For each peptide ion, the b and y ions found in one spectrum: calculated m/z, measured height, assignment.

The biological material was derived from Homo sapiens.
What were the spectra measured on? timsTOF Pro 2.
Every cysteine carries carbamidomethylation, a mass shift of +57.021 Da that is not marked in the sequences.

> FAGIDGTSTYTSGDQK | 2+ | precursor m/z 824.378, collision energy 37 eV
    Mz 275.17, int 24, label y2
    Mz 276.13, int 83, label b3
    Mz 389.22, int 32, label b4
    Mz 390.20, int 22, label y3
    Mz 447.22, int 18, label y4
    Mz 504.25, int 100, label b5
    Mz 534.25, int 49, label y5
    Mz 561.27, int 24, label b6
    Mz 635.30, int 42, label y6
    Mz 662.31, int 23, label b7
    Mz 749.35, int 20, label b8
    Mz 798.36, int 49, label y7
    Mz 850.39, int 26, label b9
    Mz 899.41, int 15, label y8
    Mz 986.44, int 24, label y9
    Mz 1013.46, int 25, label b10
    Mz 1087.49, int 14, label y10
    Mz 1114.51, int 9, label b11
    Mz 1144.51, int 15, label y11
    Mz 1259.54, int 26, label y12
    Mz 1372.62, int 9, label y13
    Mz 1373.59, int 17, label b14
    Mz 1429.64, int 12, label y14
    Mz 1501.64, int 4, label b15

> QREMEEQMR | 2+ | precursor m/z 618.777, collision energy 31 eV
    Mz 414.21, int 61, label b3
    Mz 434.22, int 100, label y3
    Mz 563.26, int 55, label y4
    Mz 674.29, int 25, label b5
    Mz 692.30, int 30, label y5
    Mz 803.34, int 35, label b6
    Mz 823.34, int 11, label y6
    Mz 931.39, int 51, label b7
    Mz 952.39, int 66, label y7
    Mz 1062.43, int 30, label b8

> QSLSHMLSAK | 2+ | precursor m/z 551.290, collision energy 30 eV
    Mz 305.18, int 68, label y3
    Mz 329.18, int 43, label b3
    Mz 418.27, int 82, label y4
    Mz 549.31, int 51, label y5
    Mz 553.27, int 65, label b5
    Mz 684.31, int 34, label b6
    Mz 686.37, int 100, label y6
    Mz 773.40, int 93, label y7
    Mz 797.40, int 88, label b7
    Mz 884.43, int 11, label b8
    Mz 886.48, int 88, label y8
    Mz 955.47, int 58, label b9
    Mz 973.51, int 99, label y9

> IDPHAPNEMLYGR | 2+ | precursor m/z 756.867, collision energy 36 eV
    Mz 395.20, int 57, label y3
    Mz 463.23, int 21, label b4
    Mz 534.27, int 48, label b5
    Mz 631.32, int 19, label b6
    Mz 639.33, int 24, label y5
    Mz 768.37, int 38, label y6
    Mz 874.41, int 26, label b8
    Mz 882.41, int 27, label y7
    Mz 979.47, int 100, label y8
    Mz 1050.50, int 84, label y9
    Mz 1118.53, int 15, label b10
    Mz 1187.56, int 7, label y10

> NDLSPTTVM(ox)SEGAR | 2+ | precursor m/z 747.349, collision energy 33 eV
    Mz 343.16, int 25, label b3
    Mz 430.19, int 100, label b4
    Mz 519.25, int 25, label y5
    Mz 628.29, int 28, label b6
    Mz 666.29, int 11, label y6
    Mz 729.34, int 26, label b7
    Mz 765.36, int 11, label y7
    Mz 828.41, int 31, label b8
    Mz 866.40, int 27, label y8
    Mz 967.45, int 12, label y9
    Mz 1062.48, int 25, label b10
    Mz 1064.50, int 80, label y10
    Mz 1151.54, int 53, label y11
    Mz 1264.62, int 13, label y12